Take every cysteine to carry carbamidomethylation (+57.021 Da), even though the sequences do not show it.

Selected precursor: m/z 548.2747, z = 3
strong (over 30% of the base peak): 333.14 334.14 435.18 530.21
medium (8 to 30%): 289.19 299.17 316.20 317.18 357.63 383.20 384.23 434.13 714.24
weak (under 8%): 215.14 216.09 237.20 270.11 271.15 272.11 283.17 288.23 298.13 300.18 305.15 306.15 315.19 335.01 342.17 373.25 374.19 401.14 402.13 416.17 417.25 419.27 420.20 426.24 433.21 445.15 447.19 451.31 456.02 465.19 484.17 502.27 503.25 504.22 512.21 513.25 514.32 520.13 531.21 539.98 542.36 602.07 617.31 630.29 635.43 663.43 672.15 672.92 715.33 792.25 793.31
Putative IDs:
1. TK(but)FSEEHPDEVVR - leaning
Fragment ions:
y3 373.25
y4 502.27
y5 617.31
y6 714.24
y6^2 357.63
b3 447.19
b6 792.25
y6 M+1 715.33
b6 M+1 793.31

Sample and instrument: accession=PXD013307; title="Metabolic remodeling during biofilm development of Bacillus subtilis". Sample organism: Bacillus subtilis subsp. subtilis NCIB 3610 = ATCC 6051 = DSM 10. Sample details: strain: NCIB 3610; material: pellicle biofilm cells; time: 28 h. The sample was digested using trypsin. The experiment used HCD for fragmentation. MS2 resolution: low (0.5 m/z tolerance).